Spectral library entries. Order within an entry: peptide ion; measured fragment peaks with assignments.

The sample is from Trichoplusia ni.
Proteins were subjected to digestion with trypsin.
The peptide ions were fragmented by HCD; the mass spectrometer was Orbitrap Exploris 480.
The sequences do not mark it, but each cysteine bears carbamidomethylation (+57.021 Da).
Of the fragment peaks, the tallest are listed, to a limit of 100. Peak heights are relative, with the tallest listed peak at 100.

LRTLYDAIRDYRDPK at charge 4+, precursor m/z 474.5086
120.0808 3
129.1022 18 y1-H2O
130.0862 7 y1-NH3
136.0757 11 Y immonium
147.1127 20 y1
157.1333 1
187.1437 1
209.1283 3
226.1548 10 y2-H2O
227.1384 2 y2-NH3
228.6679 2
233.1647 2
244.1653 61 y2
253.1656 5 b2-NH3
270.1922 2 b2
272.1356 1 int(RD)
279.0967 1 int(YD)
303.1452 2
310.2014 1
320.1719 2 int(YR)
339.6820 1 y5²⁺
343.2451 2 a3
354.2133 1 b3-NH3
363.2135 8
371.2386 3 b3
384.2717 1
388.2133 3
409.7344 8
418.1711 1
435.1984 22 int(RDY)
445.7269 20
456.2552 3 int(DAIR)
456.3294 2 a4
484.3244 8 b4
493.9430 1
498.9438 1
503.2425 2
507.6148 1
512.9479 10 b12³⁺
521.2932 1
521.6215 2
527.2948 42
536.6161 1
545.2859 2
545.6163 5
549.2805 1
550.2239 1 int(DYRD)
551.2897 100 b13³⁺
551.8194 3 b9²⁺
567.3055 2 y9²⁺
573.3427 9
584.7746 3
589.6450 3
600.3282 1 b10-H2O²⁺
600.8271 1 b10-NH3²⁺
609.3354 30 b10²⁺
616.3100 1 y10-NH3²⁺
616.8087 1 y10-NH3²⁺+i
617.3135 2 y10-NH3²⁺+2i
624.8200 5 y10²⁺
641.3173 1
647.3898 2 b5
649.3332 1
655.8441 3
678.3572 1 y5
689.2968 3
689.3630 2
690.4324 1
690.8691 1 b11²⁺
691.8376 6
704.3735 1
706.3539 2 y11²⁺
706.8535 2 y11²⁺+i
734.3472 1
761.3781 2
762.4152 19 b6
803.3976 1
817.9172 1 b13-NH3²⁺
833.4524 5 b7
873.4227 2
948.4798 2
988.4470 1
Confidence: confident, 99%

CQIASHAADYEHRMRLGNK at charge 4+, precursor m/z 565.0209
120.0808 55
129.1023 68 y1-H2O
130.0865 23 y1-NH3
132.8466 18
133.0432 45 a1
147.1129 68 y1
167.8620 20
178.0639 92
204.8927 19
225.0991 23
230.1122 22
262.1395 33
289.0967 50 b2
296.1349 19 int(ASH)
335.1606 26
349.1602 25 b6²⁺
414.5920 23
506.2846 87 y8²⁺
523.2730 33
533.7667 26
534.0153 28
549.5351 35
560.7733 25 precursor-NH3⁴⁺
576.5730 20
595.9616 54
614.2955 27
619.3042 23 y16³⁺
619.6364 42 y16³⁺+i
636.3376 24
645.6364 24
650.3350 32
651.9781 24
652.3409 65 y10²⁺
657.0046 25 y17³⁺
657.6675 35
681.3242 23
683.3580 25
688.0043 44
688.3499 25
694.0071 45
705.0260 26
716.8431 36
745.3737 39 y12²⁺
745.8726 55 y12²⁺+i
772.3813 36 y13-NH3²⁺
780.8884 68 y13²⁺
781.8868 100
855.4763 32
892.9401 30 y15²⁺
928.4495 32 y16²⁺
1117.4535 20 b10
1505.3275 24
2227.8320 20
Confidence: confident, 99%

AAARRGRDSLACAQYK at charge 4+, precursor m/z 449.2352
129.1022 49 y1-H2O
130.0862 35 y1-NH3
133.0430 16 C(cam) immonium
136.0757 100 Y immonium
147.1128 35 y1
167.1178 2
200.1030 4 int(AQ)
204.0802 2 int(AC-CO)
213.1229 3
232.0748 5 int(AC)
247.1077 3
261.4994 13
285.4948 30 b8³⁺
292.1656 4 y2-H2O
305.1741 4
308.5023 4
310.1759 21 y2
314.5056 11 b9³⁺
335.1554 2 y5²⁺
337.1935 5
342.8687 11
352.2007 3 b10³⁺
360.1339 5 int(CAQ)
366.5477 6
370.2238 5 b4
375.8792 16 b11³⁺
378.7384 5
381.5544 6
398.8861 15
413.2336 4
414.2166 3
419.2256 11 b8-NH3²⁺
419.8910 40
421.2066 7 y3-NH3
422.5651 12
427.7381 6 b8²⁺
429.2221 49 b12³⁺
438.2362 5 y3
440.4763 3
443.5699 11
443.9044 12
444.7318 2 precursor-H2O⁴⁺
444.9803 10 precursor-NH3⁴⁺
445.2277 10 precursor-NH3⁴⁺+i
452.9019 30 b13³⁺
458.5772 51
462.7413 14 b9-NH3²⁺
480.5816 2
480.9154 2
486.2558 29
489.9140 2
495.5878 44 b14³⁺
505.2850 9
509.2706 11 y4
513.8002 2
514.3032 3
519.2833 17 b10-NH3²⁺
527.7977 6 b10²⁺
534.9342 5
538.6136 3
540.6112 2
540.8038 6
540.9427 2
542.3043 3
545.6119 3
549.3183 3
549.9420 3 b15³⁺
550.2750 5 b15³⁺+i
554.8022 23 b11-NH3²⁺
555.9441 5
556.2786 6
563.3163 9 b11²⁺
569.2923 5
569.9570 3
575.3008 2
588.8212 3
589.3134 12
593.3035 3
597.8259 37
619.3491 3
620.8201 4
634.8175 10
643.3312 5 b12²⁺
643.8364 7 b12²⁺+i
652.2758 2 y5-NH3
656.3409 9
664.8521 23
669.3023 14 y5
669.8441 3 b13-H2O²⁺
670.3467 8
678.3575 2
678.8495 23 b13²⁺
687.3620 13
712.3752 2
720.8790 4
728.8802 6
734.3655 10 b14-NH3²⁺
740.3428 6 y6
742.8791 21 b14²⁺
940.4537 3 y8
Confidence: confident, 99%

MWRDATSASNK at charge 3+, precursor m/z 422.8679
129.0659 4
129.1022 100 y1-H2O
130.0654 8
130.0863 31 y1-NH3
131.0813 11 y2²⁺
136.0759 6
141.1023 3
143.1183 4
147.1128 40 y1
155.0820 4 int(AT-H2O)
157.0973 3
159.0590 4
159.0765 11 int(SA)
159.0915 12 W immonium
161.0917 3 int(TS-CO)
171.0768 9 int(TS-H2O)
173.0923 3 int(AT)
181.0609 4
187.0868 3
189.0871 5 int(TS)
193.0966 5
202.0825 4 int(SN)
209.0925 5
213.0873 3
217.0821 9
226.1183 23
243.1455 3 y2-H2O
244.1291 12 y2-NH3
245.0773 7
245.1107 4
261.1554 26 y2
290.1323 13 a2
292.6519 4
313.1513 9
316.6510 12
326.1621 4
330.1787 3 y3-H2O
331.1608 4 y3-NH3
343.1904 3 int(WR)
348.1872 33 y3
348.6740 4
358.1723 4
367.1771 6
401.2225 7
405.2159 4
406.8675 7
412.3033 3
415.6860 3 b7-H2O²⁺
419.2248 20 y4
438.2039 3
455.7651 8
458.2141 10 int(WRD)
466.2330 4 y9-H2O²⁺
471.2180 3
475.2382 14 y9²⁺
479.2382 3
492.8013 6
499.2975 3
501.2563 5
506.2564 50 y5
512.3093 4
525.2669 3
529.2530 7 int(WRDA)
546.2795 8
550.2662 3
551.2574 3
559.2715 13 y10-H2O²⁺
560.7584 3
565.6404 3
568.2783 62 y10²⁺
569.3376 4
589.2561 20 b4
589.3050 3
602.3028 8
607.3051 9 y6
612.2906 8
630.3013 8
632.2994 14 a5
660.2935 24 b5
689.3295 5
698.3873 5
700.3306 3
717.3323 10
733.3444 3 a6
743.3321 6 b6-H2O
760.3761 9
760.9034 3
761.3416 3 b6
762.3441 4
774.9017 3
788.3694 11
830.3713 3
847.4053 7
857.3890 5
875.3992 12
908.4306 3
972.4211 3
989.4455 8
990.4302 13
1007.4611 4
Confidence: confident, 99%